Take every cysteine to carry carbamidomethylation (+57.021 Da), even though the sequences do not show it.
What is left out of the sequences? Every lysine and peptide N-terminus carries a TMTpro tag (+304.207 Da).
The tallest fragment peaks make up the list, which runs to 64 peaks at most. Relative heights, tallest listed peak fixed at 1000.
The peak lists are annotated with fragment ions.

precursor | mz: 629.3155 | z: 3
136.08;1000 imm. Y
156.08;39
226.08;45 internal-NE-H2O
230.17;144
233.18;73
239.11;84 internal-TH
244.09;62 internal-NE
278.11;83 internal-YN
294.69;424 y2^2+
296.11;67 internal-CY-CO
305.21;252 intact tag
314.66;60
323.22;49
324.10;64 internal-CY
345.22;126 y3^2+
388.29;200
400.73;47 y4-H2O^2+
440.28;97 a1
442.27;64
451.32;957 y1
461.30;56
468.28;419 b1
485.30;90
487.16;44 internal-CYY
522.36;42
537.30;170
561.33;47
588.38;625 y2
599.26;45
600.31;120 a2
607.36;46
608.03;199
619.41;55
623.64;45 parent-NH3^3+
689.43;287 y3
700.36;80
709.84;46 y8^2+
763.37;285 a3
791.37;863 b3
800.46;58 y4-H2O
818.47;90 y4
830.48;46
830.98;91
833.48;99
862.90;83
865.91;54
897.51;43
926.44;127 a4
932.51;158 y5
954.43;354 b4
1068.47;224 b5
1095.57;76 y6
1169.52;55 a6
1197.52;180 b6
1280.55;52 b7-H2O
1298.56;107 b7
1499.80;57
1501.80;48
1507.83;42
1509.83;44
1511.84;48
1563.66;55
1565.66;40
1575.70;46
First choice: YCYYNETHK (0.99)
Chemical formula: C73[13C]14H126N16[15N]4O24S
Precursor error: -4.2 ppm
Bonds covered: 7 of 8
Precursor neutral mass: 1884.925 Da
Residues the ladder does not order: C2-Y3

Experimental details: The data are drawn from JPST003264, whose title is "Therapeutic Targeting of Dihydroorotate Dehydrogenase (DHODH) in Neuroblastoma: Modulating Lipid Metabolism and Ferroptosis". The sample is from Homo sapiens. The sample: strain: SK-N-BE(2)C; material: cells; medium: DMEM with 10% fetal bovine serum; mixed conditions: Regorafenib vs DMSO vehicle, DHODH shRNA knockdown vs LacZ control; fraction: fraction 7. The sample was digested using trypsin. Instrument: Orbitrap Fusion Lumos, HCD.